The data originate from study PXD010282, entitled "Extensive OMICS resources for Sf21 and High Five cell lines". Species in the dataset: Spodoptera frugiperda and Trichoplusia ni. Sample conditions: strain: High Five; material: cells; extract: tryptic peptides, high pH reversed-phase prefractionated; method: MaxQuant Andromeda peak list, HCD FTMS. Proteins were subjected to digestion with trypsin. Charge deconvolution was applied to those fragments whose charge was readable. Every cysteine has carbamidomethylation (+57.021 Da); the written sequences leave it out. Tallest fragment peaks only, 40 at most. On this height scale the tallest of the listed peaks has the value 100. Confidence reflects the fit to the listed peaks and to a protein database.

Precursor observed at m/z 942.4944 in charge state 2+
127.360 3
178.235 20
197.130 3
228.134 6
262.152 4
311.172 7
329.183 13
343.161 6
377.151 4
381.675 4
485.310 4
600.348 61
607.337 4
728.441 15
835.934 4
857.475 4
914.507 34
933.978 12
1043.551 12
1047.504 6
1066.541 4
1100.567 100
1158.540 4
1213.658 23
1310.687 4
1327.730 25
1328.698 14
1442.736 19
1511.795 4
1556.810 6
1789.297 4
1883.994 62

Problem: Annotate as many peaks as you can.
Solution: 197.130 (b2-H2O) | 228.134 (internal NL) | 262.152 (y2) | 311.172 (b3-H2O) | 329.183 (b3) | 343.161 (internal NLD) | 600.348 (y5) | 607.337 (y11 2+) | 728.441 (y6) | 914.507 (y8) | 933.978 (parent-NH3 2+) | 1043.551 (y9) | 1100.567 (y10) | 1213.658 (y11) | 1442.736 (y13) | 1883.994 (parent)

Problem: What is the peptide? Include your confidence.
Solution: LTNLDNLGEGEKPQLSR
Match probability: 99%
Alternative assignments: -

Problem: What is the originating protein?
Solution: 28 kDa heat- and acid-stable phosphoprotein (LOC113491958, A0A7E5V9P2, Trichoplusia ni), residues 94 to 110.

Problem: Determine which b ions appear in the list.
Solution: b3.

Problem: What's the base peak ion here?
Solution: The peak at m/z 1100.567 comes from y10, that is, the last 10 residues (GEGEKPQLSR), charge 1+.